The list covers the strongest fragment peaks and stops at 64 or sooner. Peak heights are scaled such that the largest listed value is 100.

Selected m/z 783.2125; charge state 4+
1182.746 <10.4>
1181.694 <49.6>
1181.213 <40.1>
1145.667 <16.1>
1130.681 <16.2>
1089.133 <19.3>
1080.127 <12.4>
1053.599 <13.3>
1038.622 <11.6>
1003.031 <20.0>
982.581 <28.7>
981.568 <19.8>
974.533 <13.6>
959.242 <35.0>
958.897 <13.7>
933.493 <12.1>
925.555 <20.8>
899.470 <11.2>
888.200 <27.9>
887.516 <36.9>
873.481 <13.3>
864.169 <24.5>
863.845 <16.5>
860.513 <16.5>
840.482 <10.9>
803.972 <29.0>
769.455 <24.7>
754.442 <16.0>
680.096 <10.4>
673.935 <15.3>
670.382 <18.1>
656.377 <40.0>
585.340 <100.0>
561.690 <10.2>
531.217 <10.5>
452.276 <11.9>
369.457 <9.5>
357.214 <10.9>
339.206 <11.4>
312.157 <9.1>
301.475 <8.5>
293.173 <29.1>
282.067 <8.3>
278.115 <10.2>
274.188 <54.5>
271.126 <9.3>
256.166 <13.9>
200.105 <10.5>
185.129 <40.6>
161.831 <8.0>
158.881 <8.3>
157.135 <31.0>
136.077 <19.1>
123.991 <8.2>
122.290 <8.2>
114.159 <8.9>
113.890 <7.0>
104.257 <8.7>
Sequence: ALATLAEVTGKLELIVAREPTLALAPVDVR (0.90)
Formula: C141H245N37O42
Mass error: +1.2 ppm
Backbone bonds with an ion: 20 of 29
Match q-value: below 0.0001
Precursor neutral mass: 3128.821 Da
Stretches of unproven order: A1-L2, G10-L12, E13-L14, A17-R18, E19-P20, P26-D28, V29-R30
Fragment matches: 585.340 y5, 274.188 y2, 185.129 b2, 1181.213 b23^2, 656.377 y6, 887.516 y25^3, 157.135 a2, 293.173 y5^2, 803.972 y15^2, 982.581 y28^3, 769.455 b8, 925.555 b18^2, 981.568 y18^2, 1089.133 b21^2, 670.382 b7, 863.845 y24^3, 860.513 y16^2, 1130.681 y21^2, 1145.667 b22^2, 754.442 y14^2, 256.166 b3, 958.897 y27^3, 1080.127 b21-18^2, 1038.622 b20^2, 339.206 b4-18, 357.214 b4, 312.157 internal-PVD

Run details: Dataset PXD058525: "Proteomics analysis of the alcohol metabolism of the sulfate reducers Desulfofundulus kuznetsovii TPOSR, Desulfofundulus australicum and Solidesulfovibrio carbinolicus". Sample conditions: material: cells; genotype: wild type; treatment: electron donor: ethanol; dose: 20 mM; medium: sulfate basal medium with cobalt and vitamin B12; time: mid-exponential phase. Proteins were cut into peptides with trypsin. The mass spectrometer used was Orbitrap Exploris 480, with HCD as the fragmentation method.